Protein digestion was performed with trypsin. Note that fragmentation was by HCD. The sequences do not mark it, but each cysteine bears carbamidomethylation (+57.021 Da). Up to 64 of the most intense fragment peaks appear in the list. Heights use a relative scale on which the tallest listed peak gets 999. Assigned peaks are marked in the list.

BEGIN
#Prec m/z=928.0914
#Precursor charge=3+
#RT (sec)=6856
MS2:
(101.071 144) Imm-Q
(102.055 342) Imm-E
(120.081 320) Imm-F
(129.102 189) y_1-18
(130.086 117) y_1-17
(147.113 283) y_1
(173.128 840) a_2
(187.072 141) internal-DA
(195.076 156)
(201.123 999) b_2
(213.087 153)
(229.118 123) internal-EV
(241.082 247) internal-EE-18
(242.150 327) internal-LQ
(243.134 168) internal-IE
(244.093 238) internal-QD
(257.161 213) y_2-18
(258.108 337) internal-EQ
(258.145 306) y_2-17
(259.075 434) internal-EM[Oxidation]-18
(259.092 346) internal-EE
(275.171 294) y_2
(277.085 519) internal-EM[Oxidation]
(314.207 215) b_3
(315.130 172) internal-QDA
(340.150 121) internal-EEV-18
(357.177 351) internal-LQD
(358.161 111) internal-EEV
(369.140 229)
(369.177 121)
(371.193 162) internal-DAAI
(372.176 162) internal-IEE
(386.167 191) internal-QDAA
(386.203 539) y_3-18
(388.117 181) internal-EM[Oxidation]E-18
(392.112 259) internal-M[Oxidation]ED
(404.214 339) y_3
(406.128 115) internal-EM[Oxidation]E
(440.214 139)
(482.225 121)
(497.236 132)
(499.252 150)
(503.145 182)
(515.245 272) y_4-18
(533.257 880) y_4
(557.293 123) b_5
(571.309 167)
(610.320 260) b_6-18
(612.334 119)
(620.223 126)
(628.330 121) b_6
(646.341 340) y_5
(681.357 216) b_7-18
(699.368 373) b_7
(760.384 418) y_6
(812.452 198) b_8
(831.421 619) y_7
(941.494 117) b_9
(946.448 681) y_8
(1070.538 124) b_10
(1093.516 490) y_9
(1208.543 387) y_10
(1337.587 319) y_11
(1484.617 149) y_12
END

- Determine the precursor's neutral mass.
  From (m/z − 1.00728) × 3 we get 2781.252 Da.

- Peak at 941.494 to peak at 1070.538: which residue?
  The residue mass of glutamate (E) is 129.043, which matches the gap of 129.044.

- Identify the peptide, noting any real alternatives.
  SLLQDAAIEEVEM[Oxidation]EDFDANIEEQK
Est. probability: 0.99

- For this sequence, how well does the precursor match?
  The calculated value is m/z 928.0919, and the resulting error is -0.5 ppm.

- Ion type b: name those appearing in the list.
  b2, b3, b5, b6, b7, b8, b9 and b10.

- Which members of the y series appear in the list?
  y1, y2, y3, y4, y5, y6, y7, y8, y9, y10, y11 and y12.